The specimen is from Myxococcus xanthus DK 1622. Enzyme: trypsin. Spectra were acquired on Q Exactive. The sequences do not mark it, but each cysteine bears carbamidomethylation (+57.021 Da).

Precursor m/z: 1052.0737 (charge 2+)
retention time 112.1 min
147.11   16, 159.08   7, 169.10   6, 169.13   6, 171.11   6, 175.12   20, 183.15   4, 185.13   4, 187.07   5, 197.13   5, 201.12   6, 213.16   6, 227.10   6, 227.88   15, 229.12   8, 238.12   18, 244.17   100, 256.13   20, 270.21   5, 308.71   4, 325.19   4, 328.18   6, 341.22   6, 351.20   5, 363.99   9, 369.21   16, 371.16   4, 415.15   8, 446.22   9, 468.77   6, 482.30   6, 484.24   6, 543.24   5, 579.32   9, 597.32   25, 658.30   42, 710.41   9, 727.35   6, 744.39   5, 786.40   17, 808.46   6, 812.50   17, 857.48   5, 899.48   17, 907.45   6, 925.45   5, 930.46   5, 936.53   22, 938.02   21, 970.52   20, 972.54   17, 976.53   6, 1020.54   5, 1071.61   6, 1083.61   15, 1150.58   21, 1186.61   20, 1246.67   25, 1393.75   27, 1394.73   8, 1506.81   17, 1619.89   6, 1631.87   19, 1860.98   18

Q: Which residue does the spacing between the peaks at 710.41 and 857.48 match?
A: Subtraction gives 147.07, which matches the residue mass of phenylalanine (F) (147.07).

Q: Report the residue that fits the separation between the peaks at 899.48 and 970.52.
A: The residue mass of alanine (A) is 71.04, which matches the gap of 71.04.

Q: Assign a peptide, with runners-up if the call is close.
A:
1. IDPGTILFYLALKPDSDPK 0.99

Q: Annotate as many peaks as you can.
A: {"147.11": "y1", "159.08": "internal GT", "185.13": "internal LA", "201.12": "a2", "229.12": "b2", "238.12": "internal PGT-H2O", "244.17": "y2", "256.13": "internal PGT", "369.21": "internal PGTI", "371.16": "internal DPGT", "415.15": "internal PDSD", "446.22": "y4", "482.30": "internal PGTIL", "484.24": "b5", "543.24": "y5-H2O", "579.32": "b6-H2O", "597.32": "b6", "658.30": "y6", "710.41": "b7", "786.40": "y7", "857.48": "b8", "899.48": "y8", "938.02": "y17^2+", "970.52": "y9", "1020.54": "b9", "1083.61": "y10", "1246.67": "y11", "1393.75": "y12", "1506.81": "y13", "1619.89": "y14"}

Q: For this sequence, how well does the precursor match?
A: Against the calculated m/z of 1052.0723, the error is +1.4 ppm.